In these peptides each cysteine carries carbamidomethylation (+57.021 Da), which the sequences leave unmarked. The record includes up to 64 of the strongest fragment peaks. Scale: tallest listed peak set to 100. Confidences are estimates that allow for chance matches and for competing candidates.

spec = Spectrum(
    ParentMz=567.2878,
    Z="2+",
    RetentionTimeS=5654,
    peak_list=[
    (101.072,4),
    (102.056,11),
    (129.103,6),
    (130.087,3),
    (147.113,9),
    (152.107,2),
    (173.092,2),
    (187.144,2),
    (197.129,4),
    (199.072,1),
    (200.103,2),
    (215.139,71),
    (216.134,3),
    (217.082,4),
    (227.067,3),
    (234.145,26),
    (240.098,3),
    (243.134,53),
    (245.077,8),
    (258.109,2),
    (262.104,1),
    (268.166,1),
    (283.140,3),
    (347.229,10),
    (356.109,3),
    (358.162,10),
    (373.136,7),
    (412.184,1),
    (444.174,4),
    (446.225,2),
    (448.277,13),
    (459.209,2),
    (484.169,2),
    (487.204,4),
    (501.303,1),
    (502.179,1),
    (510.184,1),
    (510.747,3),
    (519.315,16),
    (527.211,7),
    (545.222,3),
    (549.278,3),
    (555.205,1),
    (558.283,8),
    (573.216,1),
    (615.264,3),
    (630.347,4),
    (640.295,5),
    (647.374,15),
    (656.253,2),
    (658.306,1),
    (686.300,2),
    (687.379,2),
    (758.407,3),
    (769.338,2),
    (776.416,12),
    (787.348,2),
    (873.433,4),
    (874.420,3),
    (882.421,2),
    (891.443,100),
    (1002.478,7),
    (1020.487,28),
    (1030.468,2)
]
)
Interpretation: LEDEQATISK
Conf.: 0.99
Error: -0.1 ppm; Share of listed intensity explained: 91%; Cleavages seen: 9 of 9; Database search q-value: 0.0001; Order taken from the database: none
Fragment ions: imm. Q = 101.072, imm. E = 102.056, y1-H2O = 129.103, y1-NH3 = 130.087, y1 = 147.113, AT internal = 173.092, QA internal = 200.103, a2 = 215.139, y2-H2O = 216.134, ED-CO internal = 217.082, ED-H2O internal = 227.067, y2 = 234.145, EQ-H2O internal = 240.098, b2 = 243.134, ED internal = 245.077, EQ internal = 258.109, y3 = 347.229, b3 = 358.162, DEQ internal = 373.136, DEQA internal = 444.174, y8^2 = 446.225, y4 = 448.277, a4 = 459.209, b4 = 487.204, y5-H2O = 501.303, EDEQ internal = 502.179, y9^2 = 510.747, y5 = 519.315, p-H2O^2 = 558.283, b5 = 615.264, y6-NH3 = 630.347, y6 = 647.374, a6 = 658.306, b6 = 686.300, y7-H2O = 758.407, b7-H2O = 769.338, y7 = 776.416, b7 = 787.348, y8-H2O = 873.433, y8-NH3 = 874.420, b8-H2O = 882.421, y8 = 891.443, y9-H2O = 1002.478, y9 = 1020.487

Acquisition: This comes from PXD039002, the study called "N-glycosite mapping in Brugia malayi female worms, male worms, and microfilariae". Derived from Brugia malayi. Conditions of this sample: material: whole worms; time: adult male; treatment: PNGase F deglycosylation in 18O water; extract: total tryptic peptides (no enrichment). The protease here was trypsin. These spectra were measured on Q Exactive.